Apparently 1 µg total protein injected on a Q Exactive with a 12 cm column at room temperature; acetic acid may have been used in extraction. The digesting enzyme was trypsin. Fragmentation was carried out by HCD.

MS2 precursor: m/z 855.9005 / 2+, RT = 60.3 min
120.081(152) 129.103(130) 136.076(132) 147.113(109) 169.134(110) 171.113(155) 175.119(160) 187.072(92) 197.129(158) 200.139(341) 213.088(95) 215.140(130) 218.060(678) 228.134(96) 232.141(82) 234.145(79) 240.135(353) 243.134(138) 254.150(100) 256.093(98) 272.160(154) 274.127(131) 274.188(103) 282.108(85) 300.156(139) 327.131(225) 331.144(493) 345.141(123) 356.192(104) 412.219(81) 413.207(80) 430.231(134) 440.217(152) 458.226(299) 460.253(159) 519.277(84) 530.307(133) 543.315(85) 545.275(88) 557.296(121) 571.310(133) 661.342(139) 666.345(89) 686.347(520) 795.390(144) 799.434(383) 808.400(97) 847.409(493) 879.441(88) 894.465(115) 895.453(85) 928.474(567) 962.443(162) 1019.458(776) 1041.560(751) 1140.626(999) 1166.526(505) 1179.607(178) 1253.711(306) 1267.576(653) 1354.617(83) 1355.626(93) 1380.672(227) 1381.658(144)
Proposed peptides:
  GC[+57.0215]LLTFGDGEMGQLGR (prob. 99%)
Formula: C71H115N21O24S2
Error: -0.0 ppm
Explained intensity: 34%
Backbone bonds with an ion: 11 of 15
Fragment assignments:
120.081 Imm-F
175.119 y1
218.060 b2
232.141 y2
331.144 b3
356.192 int GQLG
530.307 y5
545.275 b5
661.342 y6
847.409 y8
962.443 y9
1019.458 y10
1166.526 y11
1267.576 y12
1380.672 y13
Probably mixed in: LGESAIVIELPEGEVR/2 at m/z 855.97, with b2 171.113, y2 274.188, b3 300.156, b5 458.226, y4 460.253, b6 571.310, y6 686.347, y7 799.434, y8 928.474, y9 1041.560, y10 1140.626, y11 1253.711